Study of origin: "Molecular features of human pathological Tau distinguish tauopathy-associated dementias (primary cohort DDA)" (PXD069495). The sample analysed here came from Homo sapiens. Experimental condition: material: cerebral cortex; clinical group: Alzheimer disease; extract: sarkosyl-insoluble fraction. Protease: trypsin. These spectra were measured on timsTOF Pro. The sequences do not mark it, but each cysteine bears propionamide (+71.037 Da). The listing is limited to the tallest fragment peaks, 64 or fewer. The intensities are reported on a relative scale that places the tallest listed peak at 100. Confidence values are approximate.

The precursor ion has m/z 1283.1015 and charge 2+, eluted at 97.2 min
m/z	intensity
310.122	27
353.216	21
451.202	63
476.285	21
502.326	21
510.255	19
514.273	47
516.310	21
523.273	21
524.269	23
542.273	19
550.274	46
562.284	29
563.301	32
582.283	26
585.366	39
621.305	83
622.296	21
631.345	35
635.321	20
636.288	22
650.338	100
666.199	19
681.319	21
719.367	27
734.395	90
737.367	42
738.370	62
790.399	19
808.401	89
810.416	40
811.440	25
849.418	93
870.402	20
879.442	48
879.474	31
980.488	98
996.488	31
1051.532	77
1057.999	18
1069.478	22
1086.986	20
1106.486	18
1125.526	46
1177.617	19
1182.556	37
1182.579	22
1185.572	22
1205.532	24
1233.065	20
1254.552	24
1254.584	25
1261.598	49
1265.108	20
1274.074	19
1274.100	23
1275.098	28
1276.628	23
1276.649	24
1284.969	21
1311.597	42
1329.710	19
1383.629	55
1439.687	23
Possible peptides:
1) LCYVALDFEQEMATAASSSSLEK selected as M+1 0.90
Calculated monoisotopic mass: 2563.1822 Da | Bonds covered: 16 of 22 | Residues the ladder does not order: L1-Y3, S19-K23
Peak annotations:
y6 650.338
y10 980.488
b7 849.418
b6 734.395
y8 808.401
b5 621.305
y11 1051.532
b3 451.202
y7 M+1 738.370
y9 879.442
b9 1125.526
b4 550.274
y7 737.367
y13 1311.597
y12 1182.556
y5 563.301
b8 996.488
y7-H2O 719.367
y14 1439.687
y8-H2O 790.399
precursor-NH3++ 1274.074